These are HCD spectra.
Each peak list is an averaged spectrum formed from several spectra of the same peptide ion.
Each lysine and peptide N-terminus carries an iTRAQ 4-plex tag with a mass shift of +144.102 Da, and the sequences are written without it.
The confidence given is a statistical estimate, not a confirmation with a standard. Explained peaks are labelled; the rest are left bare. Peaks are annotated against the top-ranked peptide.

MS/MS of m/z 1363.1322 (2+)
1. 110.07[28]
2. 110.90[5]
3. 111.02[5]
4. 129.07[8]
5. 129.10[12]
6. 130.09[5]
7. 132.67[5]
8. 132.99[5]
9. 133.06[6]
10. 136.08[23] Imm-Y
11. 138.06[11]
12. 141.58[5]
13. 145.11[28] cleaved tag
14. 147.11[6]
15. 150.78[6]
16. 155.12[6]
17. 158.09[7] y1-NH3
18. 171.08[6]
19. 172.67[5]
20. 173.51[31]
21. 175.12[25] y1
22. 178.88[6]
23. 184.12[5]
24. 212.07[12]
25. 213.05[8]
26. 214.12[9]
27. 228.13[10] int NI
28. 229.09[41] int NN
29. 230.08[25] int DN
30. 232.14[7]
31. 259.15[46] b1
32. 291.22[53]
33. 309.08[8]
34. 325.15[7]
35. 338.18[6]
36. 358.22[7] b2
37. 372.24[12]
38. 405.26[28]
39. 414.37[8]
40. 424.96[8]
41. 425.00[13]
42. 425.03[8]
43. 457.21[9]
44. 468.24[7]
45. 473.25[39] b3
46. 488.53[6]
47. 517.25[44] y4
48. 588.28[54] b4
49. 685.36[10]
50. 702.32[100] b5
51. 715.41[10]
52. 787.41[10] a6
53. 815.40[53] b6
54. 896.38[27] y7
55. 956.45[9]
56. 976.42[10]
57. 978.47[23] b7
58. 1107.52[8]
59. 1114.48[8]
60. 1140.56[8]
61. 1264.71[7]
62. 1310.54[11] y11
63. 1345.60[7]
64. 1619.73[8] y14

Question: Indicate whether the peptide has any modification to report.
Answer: Negative.

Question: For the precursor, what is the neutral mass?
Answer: Neutral mass: 2724.250 Da; formula: (m/z − 1.00728) × 2.

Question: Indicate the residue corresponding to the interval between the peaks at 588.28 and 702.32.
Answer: Spacing 114.04 -> asparagine (N), residue mass 114.04.

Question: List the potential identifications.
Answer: {"NVDDNIYQPVIGQNDTYDNNNR": "99%"}